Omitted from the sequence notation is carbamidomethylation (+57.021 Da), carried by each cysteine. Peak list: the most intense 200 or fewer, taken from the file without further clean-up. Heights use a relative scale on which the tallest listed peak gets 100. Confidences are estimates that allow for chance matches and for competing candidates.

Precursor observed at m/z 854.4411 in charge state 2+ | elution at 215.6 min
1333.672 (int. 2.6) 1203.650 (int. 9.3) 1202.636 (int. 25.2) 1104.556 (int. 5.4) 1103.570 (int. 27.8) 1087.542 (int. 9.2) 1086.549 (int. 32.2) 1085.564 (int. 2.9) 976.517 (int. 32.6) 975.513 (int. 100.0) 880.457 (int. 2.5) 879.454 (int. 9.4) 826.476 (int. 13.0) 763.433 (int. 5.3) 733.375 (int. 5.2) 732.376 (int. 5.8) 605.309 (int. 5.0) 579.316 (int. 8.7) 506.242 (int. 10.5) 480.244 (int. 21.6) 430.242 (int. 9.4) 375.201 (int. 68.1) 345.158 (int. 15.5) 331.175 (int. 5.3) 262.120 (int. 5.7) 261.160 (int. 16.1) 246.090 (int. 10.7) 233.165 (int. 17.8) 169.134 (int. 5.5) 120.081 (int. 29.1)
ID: LFNMVQPDLAVFGEK
Match probability: 99%
Other possibilities: none
Formula: C79H122N18O22S
Monoisotopic mass: 1706.8702 Da
Matched intensity: 86%
Backbone bonds with an ion: 8 of 14
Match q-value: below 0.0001
Protein match: Pantothenate synthetase (panC, Q88DW8)
Location: 137-151
Organism: Pseudomonas putida
Measured neutral mass: 1706.868 Da
Residues whose order the peaks leave open: L1-F2, P7-D8, L9-A10, F12-K15
Peak identities:
480.244: y4
579.316: y5
763.433: y7
975.513: y9
1103.570: y10
1202.636: y11
1333.672: y12
261.160: b2
375.201: b3
506.242: b4
605.309: b5
1085.564: y10-H2O
1086.549: y10-NH3
233.165: a2
246.090: internal NM
262.120: internal FN
345.158: internal NMV
120.081: immonium F
976.517: y9 13C
1203.650: y11 13C

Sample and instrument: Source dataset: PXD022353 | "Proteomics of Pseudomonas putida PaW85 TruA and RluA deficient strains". Biological source: Pseudomonas putida KT2440. Recorded for this sample: strain: PaW85 (KT2440 isogenic); material: whole cells; genotype: truA deletion; medium: M9 glucose + casamino acids; time: mid-log phase. Proteins were digested with trypsin. The instrument in this experiment was LTQ Orbitrap XL.